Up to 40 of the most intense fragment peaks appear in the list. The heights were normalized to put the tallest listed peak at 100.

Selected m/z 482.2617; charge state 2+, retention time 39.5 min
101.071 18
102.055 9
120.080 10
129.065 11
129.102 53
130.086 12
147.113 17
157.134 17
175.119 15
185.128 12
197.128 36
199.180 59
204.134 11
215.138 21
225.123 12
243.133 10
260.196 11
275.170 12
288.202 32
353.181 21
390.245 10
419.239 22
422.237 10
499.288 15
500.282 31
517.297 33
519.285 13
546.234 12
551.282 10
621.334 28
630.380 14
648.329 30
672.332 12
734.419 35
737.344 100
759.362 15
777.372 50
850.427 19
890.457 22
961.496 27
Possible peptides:
1. IIGEEFAGK, 0.99
Modified residues: none
Theoretical neutral mass: 962.5073 Da
Precursor mass error: +1.6 ppm
Bond coverage: 7 of 8
From protein: Inosine triphosphate pyrophosphatase (A0A3Q0KGU1)
Species: Schistosoma mansoni
Precursor neutral mass: 962.509 Da
Stretches of unproven order: G3-E4
Labelled peaks: 147.113 [y1], 204.134 [y2], 275.170 [y3], 422.237 [y4], 551.282 [y5], 737.344 [y7], 850.427 [y8], 129.102 [y1-H2O], 130.086 [y1-NH3], 199.180 [a2], 102.055 [imm. E], 120.080 [imm. F]
Probably co-isolated: ELQLALEEESRK (3+, m/z 482.26): 243.133 [b2], 390.245 [y3], 519.285 [y4], 648.329 [y5], 777.372 [y6], 890.457 [y7], 961.496 [y8]

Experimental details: Organism: Schistosoma mansoni. The sample: material: esophageal fragment of adult worm; time: adult, 45 days after mouse infection. Cleaved with trypsin. Run on Q Exactive HF.